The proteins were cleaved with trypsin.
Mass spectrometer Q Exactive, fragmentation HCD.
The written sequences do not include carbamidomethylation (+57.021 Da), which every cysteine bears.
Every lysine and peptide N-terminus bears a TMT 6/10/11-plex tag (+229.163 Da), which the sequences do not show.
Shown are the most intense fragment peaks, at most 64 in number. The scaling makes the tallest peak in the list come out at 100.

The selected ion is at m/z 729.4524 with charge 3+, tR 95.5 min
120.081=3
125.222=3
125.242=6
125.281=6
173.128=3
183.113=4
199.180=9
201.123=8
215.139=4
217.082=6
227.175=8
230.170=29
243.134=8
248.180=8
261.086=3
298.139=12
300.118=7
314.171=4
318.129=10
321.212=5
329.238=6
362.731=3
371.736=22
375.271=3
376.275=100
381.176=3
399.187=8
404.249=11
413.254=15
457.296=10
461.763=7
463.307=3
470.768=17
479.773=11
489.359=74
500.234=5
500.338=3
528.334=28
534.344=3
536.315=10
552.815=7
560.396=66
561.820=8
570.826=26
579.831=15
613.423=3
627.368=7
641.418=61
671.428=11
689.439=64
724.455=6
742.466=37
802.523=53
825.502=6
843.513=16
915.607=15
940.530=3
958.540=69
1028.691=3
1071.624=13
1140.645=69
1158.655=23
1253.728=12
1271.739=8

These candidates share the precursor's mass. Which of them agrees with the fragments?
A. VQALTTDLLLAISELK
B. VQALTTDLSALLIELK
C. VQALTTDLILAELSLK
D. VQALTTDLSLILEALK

Best fit: D
Matching the b and y ions to the spectrum gives 10 for A, 12 for B, 10 for C and 17 for D.

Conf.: 99%
Peak identities: y1 at 376.275, y2 at 489.359, b9-H2O at 1140.645, b7 at 958.540, y3 at 560.396, y4 at 689.439, b4 at 641.418, y5 at 802.523, b5 at 742.466, intact tag at 230.170, b3 at 528.334, b9 at 1158.655, b6 at 843.513, y6 at 915.607, b8 at 1071.624, b10-H2O at 1253.728, y4-H2O at 671.428, b2 at 457.296, int TTD at 318.129, int LI-CO at 199.180, int LS at 201.123, b10 at 1271.739, int LI at 227.175, int LE at 243.134, int TTD-H2O at 300.118, int TD at 217.082, b5-H2O at 724.455, b6-H2O at 825.502, b1 at 329.238, int LT at 215.139, int LS-H2O at 183.113, int LEA at 314.171, a4 at 613.423, a3 at 500.338, int LS-CO at 173.128, b7-H2O at 940.530, y7 at 1028.691